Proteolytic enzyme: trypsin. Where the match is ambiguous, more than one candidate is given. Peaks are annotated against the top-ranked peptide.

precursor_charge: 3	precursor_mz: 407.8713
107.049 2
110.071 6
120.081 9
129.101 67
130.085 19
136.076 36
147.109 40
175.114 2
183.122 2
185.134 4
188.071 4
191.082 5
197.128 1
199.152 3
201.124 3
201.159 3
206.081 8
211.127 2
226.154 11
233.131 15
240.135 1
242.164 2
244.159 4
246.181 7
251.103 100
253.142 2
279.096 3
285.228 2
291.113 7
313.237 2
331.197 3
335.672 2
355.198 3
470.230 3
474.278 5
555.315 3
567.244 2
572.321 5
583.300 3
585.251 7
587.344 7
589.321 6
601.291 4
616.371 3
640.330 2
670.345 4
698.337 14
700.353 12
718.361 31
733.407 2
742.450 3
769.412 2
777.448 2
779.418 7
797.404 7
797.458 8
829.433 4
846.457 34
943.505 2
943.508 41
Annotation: a2 (251.103); y1-H2O (129.101); y8 (943.508); immonium Y (136.076); y7 (846.457); y6 (718.361); y1-NH3 (130.085); PKEDDL internal (698.337); y6-H2O (700.353); PK internal (226.154); y2 (246.181); PKEDD internal (585.251); y5 (589.321); y7-NH3 (829.433); b2 (279.096); PKE internal (355.198)
Call: DYPKEDDLVK
Confidence: 99%
Not ruled out: none close
Modified residues: none | Molecular formula: C54H84N12O20 | Calculated monoisotopic mass: 1220.5925 Da | Precursor error: -0.3 ppm | Share of listed intensity explained: 65% | Measured neutral mass: 1220.592 Da | Order taken from the database: D1-Y2, D6-L8, V9-K10